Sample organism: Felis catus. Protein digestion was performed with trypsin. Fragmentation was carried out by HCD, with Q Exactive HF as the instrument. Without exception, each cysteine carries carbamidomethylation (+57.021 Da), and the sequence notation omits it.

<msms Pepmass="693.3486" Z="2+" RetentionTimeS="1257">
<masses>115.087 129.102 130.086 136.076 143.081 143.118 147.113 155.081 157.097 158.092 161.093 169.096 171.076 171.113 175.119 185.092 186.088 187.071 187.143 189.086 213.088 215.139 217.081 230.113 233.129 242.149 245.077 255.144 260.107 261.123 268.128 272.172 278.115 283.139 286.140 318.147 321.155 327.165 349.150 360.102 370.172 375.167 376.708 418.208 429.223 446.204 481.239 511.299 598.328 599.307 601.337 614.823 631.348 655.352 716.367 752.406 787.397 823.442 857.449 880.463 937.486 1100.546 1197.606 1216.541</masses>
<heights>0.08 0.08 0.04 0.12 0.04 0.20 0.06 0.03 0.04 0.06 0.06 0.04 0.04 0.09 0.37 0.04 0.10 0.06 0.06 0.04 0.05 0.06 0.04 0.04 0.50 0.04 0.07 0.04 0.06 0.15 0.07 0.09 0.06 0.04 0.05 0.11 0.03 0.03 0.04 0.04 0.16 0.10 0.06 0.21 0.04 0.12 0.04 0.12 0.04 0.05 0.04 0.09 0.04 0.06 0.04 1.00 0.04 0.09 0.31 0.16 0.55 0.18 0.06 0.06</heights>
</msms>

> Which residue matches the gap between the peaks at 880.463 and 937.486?
The peaks are 57.023 apart, matching glycine (G) with residue mass 57.021.

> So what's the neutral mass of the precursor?
1384.683 Da, where the mass equals 2 times (m/z − 1.00728).

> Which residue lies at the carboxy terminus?
Arginine, R.

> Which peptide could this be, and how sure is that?
TSPYGGAPGSPAAPR
Est. probability: 0.99
Runners-up: -

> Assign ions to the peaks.
175.119 y1 | 272.172 y2 | 511.299 y5 | 598.328 y6 | 655.352 y7 | 752.406 y8 | 376.708 y8^2 | 823.442 y9 | 880.463 y10 | 937.486 y11 | 1100.546 y12 | 1197.606 y13 | 599.307 y13^2 | 189.086 b2 | 286.140 b3 | 158.092 y1-NH3 | 255.144 y2-NH3 | 171.076 b2-H2O | 268.128 b3-H2O | 161.093 a2 | 115.087 internal-AA-CO | 143.081 internal-AA | 155.081 internal-PG | 157.097 internal-SP-CO | 169.096 internal-AP | 185.092 internal-SP | 186.088 internal-GGA | 233.129 internal-PY-CO | 261.123 internal-PY | 278.115 internal-YGG | 283.139 internal-GGAP | 318.147 internal-PYG | 327.165 internal-SPAA | 349.150 internal-YGGA | 375.167 internal-PYGG | 446.204 internal-PYGGA | 481.239 internal-PGSPAA | 136.076 imm Y

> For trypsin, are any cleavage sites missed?
No missed sites.

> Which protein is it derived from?
Cyclic nucleotide-binding domain-containing protein (HCN2, A0ABI8AF17), residues 793 to 807.

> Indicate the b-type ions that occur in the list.
b2 and b3.

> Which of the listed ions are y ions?
y1, y2, y5, y6, y7, y8, y9, y10, y11, y12 and y13.